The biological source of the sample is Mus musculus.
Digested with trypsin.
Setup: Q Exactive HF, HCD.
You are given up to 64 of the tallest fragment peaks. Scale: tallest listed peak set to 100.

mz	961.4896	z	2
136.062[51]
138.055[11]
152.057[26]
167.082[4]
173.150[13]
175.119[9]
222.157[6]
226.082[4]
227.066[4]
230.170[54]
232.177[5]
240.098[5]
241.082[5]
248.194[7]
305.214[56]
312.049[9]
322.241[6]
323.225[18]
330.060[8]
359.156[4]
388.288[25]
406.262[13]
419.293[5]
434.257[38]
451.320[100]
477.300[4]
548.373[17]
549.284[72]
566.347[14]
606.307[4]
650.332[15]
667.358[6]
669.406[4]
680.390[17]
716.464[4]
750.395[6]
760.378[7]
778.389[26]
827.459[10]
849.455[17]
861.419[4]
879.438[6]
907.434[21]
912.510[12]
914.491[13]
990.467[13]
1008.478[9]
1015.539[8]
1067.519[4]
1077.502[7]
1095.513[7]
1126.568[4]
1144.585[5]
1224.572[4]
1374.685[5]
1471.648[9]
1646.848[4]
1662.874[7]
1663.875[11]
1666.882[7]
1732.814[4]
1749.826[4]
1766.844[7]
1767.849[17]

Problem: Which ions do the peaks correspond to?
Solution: 305.214 is intact tag, 359.156 is int. TQE, 406.262 is a1, 434.257 is b1, 451.320 is y1, 549.284 is b2, 566.347 is y2, 650.332 is b3, 680.390 is y3, 750.395 is a4, 760.378 is b4-H2O, 778.389 is b4, 827.459 is y4, 879.438 is a5, 907.434 is b5, 914.491 is y5, 990.467 is b6-H2O, 1008.478 is b6, 1015.539 is y6, 1067.519 is a7, 1077.502 is b7-H2O, 1095.513 is b7, 1126.568 is y7-H2O, 1144.585 is y7, 1224.572 is b8-H2O, 1471.648 is b10

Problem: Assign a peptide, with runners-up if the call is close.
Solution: [+304.2071]-EDTQETSFNDK[+304.2071]
Confidence in the match: 99%
Also possible: -

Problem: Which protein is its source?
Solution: Neutrophilic granule protein (Ngp, O08692), residues 122 to 132.

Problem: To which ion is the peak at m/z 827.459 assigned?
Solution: The peak at m/z 827.459 is the ion y4, which here means the last 4 residues (FNDK), charge 1+.